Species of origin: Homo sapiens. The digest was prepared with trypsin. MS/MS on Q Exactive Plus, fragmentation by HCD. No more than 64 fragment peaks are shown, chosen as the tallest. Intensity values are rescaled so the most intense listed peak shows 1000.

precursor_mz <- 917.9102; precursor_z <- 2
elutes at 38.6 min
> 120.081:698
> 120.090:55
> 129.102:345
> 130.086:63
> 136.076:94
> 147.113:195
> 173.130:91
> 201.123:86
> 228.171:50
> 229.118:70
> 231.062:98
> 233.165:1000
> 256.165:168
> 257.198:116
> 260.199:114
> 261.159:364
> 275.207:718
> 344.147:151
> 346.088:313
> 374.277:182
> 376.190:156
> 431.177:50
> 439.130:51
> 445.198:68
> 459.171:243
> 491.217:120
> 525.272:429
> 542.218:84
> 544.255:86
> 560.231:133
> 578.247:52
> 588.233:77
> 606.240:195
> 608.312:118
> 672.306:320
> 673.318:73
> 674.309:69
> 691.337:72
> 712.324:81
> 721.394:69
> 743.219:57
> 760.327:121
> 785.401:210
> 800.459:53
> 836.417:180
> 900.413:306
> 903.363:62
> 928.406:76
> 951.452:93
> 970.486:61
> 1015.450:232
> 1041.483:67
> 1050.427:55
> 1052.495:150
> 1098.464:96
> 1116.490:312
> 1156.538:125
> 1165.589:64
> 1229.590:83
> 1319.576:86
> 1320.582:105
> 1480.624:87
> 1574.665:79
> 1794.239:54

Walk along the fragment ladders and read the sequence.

Precursor (2+) at m/z 917.9102: neutral mass 1833.806 Da.

y fragments, read from the C-terminus, starting with one water and one proton (19.018):
y1 147.113: +128.095 = K
y2 275.207: +128.094 = K
y3 374.277: +99.070 = V
y4 525.272: +150.995 = C(+47.98)
y5 672.306: +147.034 = M(+15.99)
y6 785.401: +113.095 = L/I
y7 900.413: +115.012 = D
y8 1015.450: +115.037 = D
y9 1116.490: +101.040 = T
y10 1229.590: +113.100 = L/I
y? 1574.665: +345.075 = a gap (residues unknown)
Subtracting the last y ion from MH+: 260.15 = a mass that would fit F + L/I

b series (read from the N-terminus; start 1.007, a proton):
b2 261.159: +260.152 = a mass that would fit F + L/I
b3 376.190: +115.031 = D
b4 491.217: +115.027 = D
b5 606.240: +115.023 = D
b? 1050.427: +444.187 = a gap (residues unknown)

Together the steps give <260.152>DDDLTDDLM(ox)C(triox)VKK, with each open stretch written as its mass. L stands for leucine or isoleucine, which have the same mass.

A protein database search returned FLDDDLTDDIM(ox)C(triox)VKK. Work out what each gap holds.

FL weighs 260.152, for the gap of 260.152.
The whole peptide comes to 1833.801 Da, against 1833.806 measured.

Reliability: strong
Identified fragments:
m/z 147.113: y(1)
m/z 275.207: y(2)
m/z 374.277: y(3)
m/z 525.272: y(4)
m/z 672.306: y(5)
m/z 785.401: y(6)
m/z 900.413: y(7)
m/z 1015.450: y(8)
m/z 1116.490: y(9)
m/z 1229.590: y(10)
m/z 1574.665: y(13)
m/z 261.159: b(2)
m/z 376.190: b(3)
m/z 491.217: b(4)
m/z 606.240: b(5)
m/z 1050.427: b(9)
m/z 129.102: y(1)-H2O
m/z 130.086: y(1)-NH3
m/z 257.198: y(2)-H2O
m/z 608.312: y(5)-CH4SO
m/z 721.394: y(6)-CH4SO
m/z 836.417: y(7)-CH4SO
m/z 951.452: y(8)-CH4SO
m/z 1052.495: y(9)-CH4SO
m/z 1098.464: y(9)-H2O
m/z 588.233: b(5)-H2O
m/z 233.165: a(2)
m/z 578.247: a(5)
m/z 201.123: int. LD-CO
m/z 228.171: int. VK
m/z 229.118: int. LD
m/z 231.062: int. DD
m/z 344.147: int. LDD
m/z 346.088: int. DDD
m/z 459.171: int. LDDD
m/z 120.081: F immonium